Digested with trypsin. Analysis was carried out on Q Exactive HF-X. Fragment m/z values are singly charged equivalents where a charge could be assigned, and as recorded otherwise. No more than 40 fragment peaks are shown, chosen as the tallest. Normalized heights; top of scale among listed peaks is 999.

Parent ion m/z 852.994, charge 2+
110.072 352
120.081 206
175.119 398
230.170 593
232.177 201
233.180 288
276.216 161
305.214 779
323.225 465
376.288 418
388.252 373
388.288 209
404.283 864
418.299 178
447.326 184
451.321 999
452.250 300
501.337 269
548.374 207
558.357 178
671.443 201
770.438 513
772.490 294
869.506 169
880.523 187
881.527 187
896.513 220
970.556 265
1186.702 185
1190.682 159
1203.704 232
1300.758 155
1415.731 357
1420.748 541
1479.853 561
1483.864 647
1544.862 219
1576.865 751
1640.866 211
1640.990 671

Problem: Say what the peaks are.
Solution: 451.321: y1 +K[TMTpro] | 770.438: y4 +GFD | 869.506: y5 +V | 970.556: y6 +T | 452.250: b1 +[TMTpro]-M[Oxidation] | 501.337: b2-64 | 558.357: b3-64 | 671.443: b4-64 | 772.490: b5-64 | 1190.682: b9-64 | 120.081: imm. F | 305.214: tag ion

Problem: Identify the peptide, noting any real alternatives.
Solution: [TMTpro]-M[Oxidation]IGLTVGFDK[TMTpro] (0.99)